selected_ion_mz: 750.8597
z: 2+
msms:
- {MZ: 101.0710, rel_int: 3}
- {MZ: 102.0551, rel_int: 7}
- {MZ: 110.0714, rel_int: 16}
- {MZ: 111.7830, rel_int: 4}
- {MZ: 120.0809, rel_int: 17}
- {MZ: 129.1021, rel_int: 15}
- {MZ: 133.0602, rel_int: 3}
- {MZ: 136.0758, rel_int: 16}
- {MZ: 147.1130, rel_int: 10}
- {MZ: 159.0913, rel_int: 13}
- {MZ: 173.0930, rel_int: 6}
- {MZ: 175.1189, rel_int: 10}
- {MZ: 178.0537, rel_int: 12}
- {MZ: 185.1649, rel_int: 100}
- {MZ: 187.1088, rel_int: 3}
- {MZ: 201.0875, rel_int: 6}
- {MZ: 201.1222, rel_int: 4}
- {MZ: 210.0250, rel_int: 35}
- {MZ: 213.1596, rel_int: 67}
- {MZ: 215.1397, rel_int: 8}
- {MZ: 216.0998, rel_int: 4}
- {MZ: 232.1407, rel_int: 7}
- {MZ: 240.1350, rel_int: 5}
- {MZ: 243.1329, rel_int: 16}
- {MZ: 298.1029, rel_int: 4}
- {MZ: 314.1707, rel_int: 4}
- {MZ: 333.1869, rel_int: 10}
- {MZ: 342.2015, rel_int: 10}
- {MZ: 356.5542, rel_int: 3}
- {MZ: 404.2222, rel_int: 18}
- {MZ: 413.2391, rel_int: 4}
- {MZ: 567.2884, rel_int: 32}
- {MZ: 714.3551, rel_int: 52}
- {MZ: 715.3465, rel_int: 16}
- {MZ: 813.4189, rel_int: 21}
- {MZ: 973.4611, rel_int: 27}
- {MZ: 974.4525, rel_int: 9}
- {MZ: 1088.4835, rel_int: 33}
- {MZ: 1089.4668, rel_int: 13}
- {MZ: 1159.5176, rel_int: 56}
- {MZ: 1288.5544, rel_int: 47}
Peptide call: VLEADC[Carbamidomethyl]VFYATGR - 0.99
Monoisotopic mass: 1499.7079 Da | Intensity explained: 77% | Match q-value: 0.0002
What each peak is:
102.0551 E immonium
120.0809 F immonium
136.0758 Y immonium
173.0930 int. AT
175.1189 y1
185.1649 a2
201.0875 int. EA
213.1596 b2
215.1397 int. LE-CO
232.1407 y2
243.1329 int. LE
314.1707 int. LEA
333.1869 y3
342.2015 b3
404.2222 y4
413.2391 b4
567.2884 y5
714.3551 y6
813.4189 y7
973.4611 y8
1088.4835 y9
1159.5176 y10
1288.5544 y11

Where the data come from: Digestion protease: trypsin. Instrument for these spectra: Orbitrap Fusion. Where isotope peaks gave a fragment's charge, it was converted to its singly charged m/z.